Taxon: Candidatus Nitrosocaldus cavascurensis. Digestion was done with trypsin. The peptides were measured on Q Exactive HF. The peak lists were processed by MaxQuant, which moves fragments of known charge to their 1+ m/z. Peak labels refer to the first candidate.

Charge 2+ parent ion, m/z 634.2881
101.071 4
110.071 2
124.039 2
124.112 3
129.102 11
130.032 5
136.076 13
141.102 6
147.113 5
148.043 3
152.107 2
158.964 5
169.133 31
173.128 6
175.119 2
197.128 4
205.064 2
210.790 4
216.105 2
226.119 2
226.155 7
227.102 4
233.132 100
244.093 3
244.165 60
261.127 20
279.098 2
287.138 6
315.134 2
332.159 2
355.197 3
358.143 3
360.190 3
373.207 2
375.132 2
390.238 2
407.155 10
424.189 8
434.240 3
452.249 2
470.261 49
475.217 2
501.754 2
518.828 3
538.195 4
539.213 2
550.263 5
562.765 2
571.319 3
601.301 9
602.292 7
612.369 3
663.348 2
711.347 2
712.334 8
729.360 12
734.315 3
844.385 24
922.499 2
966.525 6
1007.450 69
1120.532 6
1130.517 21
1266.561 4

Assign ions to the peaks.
[(147.113, "y1+"), (244.165, "y2+"), (373.207, "y3+"), (470.261, "y4+"), (601.301, "y5+"), (729.360, "y6+"), (844.385, "y7+"), (1007.450, "y8+"), (1120.532, "y9+"), (261.127, "b2+"), (424.189, "b3+"), (539.213, "b4+"), (129.102, "y1-H2O+"), (226.155, "y2-H2O+"), (355.197, "y3-H2O+"), (452.249, "y4-H2O+"), (711.347, "y6-H2O+"), (712.334, "y6-NH3+"), (197.128, "b2-CH4SO+"), (360.190, "b3-CH4SO+"), (475.217, "b4-CH4SO+"), (734.315, "b6-CH4SO+"), (233.132, "a2+"), (602.292, "precursor-CH4SO++"), (227.102, "internal PE"), (244.093, "internal DQ"), (279.098, "internal YD"), (358.143, "internal MPE"), (375.132, "internal DQM"), (407.155, "internal YDQ"), (538.195, "internal YDQM"), (101.071, "imm(Q)"), (136.076, "imm(Y)")]

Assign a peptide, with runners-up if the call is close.
1. M(ox)IYDQMPEPK: near certain, 99%

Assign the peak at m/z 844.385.
Identity of m/z 844.385: y7+ - the last 7 residues (DQMPEPK), charge 1+.

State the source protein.
NADH-quinone oxidoreductase subunit B (NCAV_0265, A0A2K5APA0), residues 112 to 121.

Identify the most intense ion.
Ion a2+ is the peak at m/z 233.132: the first 2 residues (MI), charge 1+, minus CO.

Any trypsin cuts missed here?
No.